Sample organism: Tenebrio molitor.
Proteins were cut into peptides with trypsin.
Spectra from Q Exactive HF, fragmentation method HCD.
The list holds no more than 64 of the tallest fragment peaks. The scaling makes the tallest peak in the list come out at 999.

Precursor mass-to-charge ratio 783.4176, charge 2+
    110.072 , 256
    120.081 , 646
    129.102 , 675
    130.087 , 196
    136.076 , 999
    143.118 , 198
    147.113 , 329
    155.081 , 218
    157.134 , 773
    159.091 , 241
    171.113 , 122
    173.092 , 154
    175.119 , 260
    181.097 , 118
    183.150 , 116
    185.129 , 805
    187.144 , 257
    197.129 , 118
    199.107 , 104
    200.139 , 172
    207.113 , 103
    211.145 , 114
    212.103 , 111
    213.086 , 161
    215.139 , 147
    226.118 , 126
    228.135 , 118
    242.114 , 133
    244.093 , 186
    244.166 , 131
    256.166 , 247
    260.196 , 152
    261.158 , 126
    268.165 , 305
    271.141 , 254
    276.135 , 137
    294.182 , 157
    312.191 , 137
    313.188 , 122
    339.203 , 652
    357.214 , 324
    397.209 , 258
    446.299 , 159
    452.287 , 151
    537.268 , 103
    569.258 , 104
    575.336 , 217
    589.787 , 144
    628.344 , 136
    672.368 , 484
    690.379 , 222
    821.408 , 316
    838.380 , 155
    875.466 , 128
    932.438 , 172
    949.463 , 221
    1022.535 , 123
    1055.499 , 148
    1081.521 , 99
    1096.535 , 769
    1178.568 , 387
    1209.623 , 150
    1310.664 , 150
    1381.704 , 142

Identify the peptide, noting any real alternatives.
AIATIFQMDESVLK
Confidence: 0.99

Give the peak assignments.
F immonium (120.081), y1-H2O (129.102), y1-NH3 (130.087), y1 (147.113), internal AT-H2O (155.081), a2 (157.134), internal AT (173.092), b2 (185.129), internal TI-CO (187.144), internal TI-H2O (197.129), internal TI (215.139), b3 (256.166), y2 (260.196), internal IF (261.158), internal FQ (276.135), b4-H2O (339.203), b4 (357.214), y4 (446.299), b5-H2O (452.287), y5 (575.336), y7 (821.408), y8-NH3 (932.438), y8 (949.463), y9 (1096.535), y10 (1209.623), y11 (1310.664), y12 (1381.704)

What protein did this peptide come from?
Vitellogenin domain-containing protein (GEV33_012923, A0A8J6H863), residues 1550 to 1563; number of other genes with the same peptide: 1.

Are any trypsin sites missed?
There are none.

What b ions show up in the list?
b2, b3 and b4.